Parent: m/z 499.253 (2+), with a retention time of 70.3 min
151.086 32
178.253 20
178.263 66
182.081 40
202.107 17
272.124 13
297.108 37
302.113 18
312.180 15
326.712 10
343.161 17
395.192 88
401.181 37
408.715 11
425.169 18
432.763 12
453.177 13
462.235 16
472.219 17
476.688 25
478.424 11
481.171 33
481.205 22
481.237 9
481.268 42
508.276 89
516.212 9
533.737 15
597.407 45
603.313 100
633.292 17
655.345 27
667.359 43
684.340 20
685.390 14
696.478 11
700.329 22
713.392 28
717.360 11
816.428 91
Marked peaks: b6 603.313 | b8 816.428 | y4 508.276 | y3 395.192 | y1 182.081 | y5 655.345 | b7-NH3 700.329 | b4 343.161 | b5-H2O 472.219 | b3 272.124 | b7 717.360
Interpretation: AEAAFLNVY (confidence 99%)
PTMs: none | Formula: C47H68N10O14 | Monoisotopic mass: 996.4916 Da | Intensity explained: 44% | Bond coverage: 6 of 8 | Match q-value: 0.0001 | Protein match: Homeobox protein cut-like 1 (CUX1, P39880) | Species: Homo sapiens | Measured neutral mass: 996.491 Da

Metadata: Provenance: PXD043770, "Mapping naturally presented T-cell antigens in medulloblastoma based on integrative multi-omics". Organism of origin: Homo sapiens. Experimental condition: material: brain tumor tissue; clinical group: medulloblastoma; extract: HLA class I immunoprecipitation (W6/32). Sample preparation did not include digestion with a protease. Fragment spectra were generated by CID and measured on Orbitrap Fusion Lumos.